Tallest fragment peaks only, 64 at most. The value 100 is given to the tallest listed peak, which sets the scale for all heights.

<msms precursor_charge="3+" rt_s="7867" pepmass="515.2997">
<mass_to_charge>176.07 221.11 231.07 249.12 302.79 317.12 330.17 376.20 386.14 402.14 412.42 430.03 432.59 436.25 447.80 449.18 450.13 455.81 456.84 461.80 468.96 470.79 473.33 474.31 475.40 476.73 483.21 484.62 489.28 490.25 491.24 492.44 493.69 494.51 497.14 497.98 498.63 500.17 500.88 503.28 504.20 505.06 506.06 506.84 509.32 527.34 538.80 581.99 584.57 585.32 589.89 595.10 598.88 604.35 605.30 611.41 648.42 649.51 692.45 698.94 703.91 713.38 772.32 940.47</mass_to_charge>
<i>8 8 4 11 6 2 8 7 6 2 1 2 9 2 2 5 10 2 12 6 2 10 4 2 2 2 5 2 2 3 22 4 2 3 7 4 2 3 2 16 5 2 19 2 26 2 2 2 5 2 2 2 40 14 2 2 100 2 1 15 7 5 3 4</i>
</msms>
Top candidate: FTVWLHGVLDK(tmt) [99%]
Modifications: a TMT 6/10/11-plex tag on K11; Formula: C72[13C]4H115N16[15N]O17; Calculated monoisotopic mass: 1542.8761 Da; Order not fixed by the main ion series: H6-V8
Matched peaks: {"a2": 221.11, "b2-H2O": 231.07, "b2": 249.12, "b3-H2O": 330.17, "y1": 376.20, "y9^3": 432.59, "y6^2": 449.18, "b8^2": 470.79, "y2-H2O": 473.33, "y2": 491.24, "y7^2": 506.06, "p-H2O^3": 509.32, "b9^2": 527.34, "y8^2": 598.88, "y3": 604.35, "y3 isotope": 605.30, "y9^2": 648.42, "y10^2": 698.94, "b8": 940.47}

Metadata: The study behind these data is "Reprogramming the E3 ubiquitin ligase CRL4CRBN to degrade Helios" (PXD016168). The sample was prepared from Homo sapiens. Sample conditions: run type: fraction series; strain: Jurkat; material: cells; health: T-cell acute lymphoblastic leukemia cell line; time: 4 hours; tmt channels: vehicle (DMSO) x3, ALV1 1 µM, ALV2 1 µM; fraction: 1. Proteins were proteolysed with trypsin. Instrument: Orbitrap Fusion Lumos; fragmentation: CID. Fragment m/z values are accurate only to about 0.5.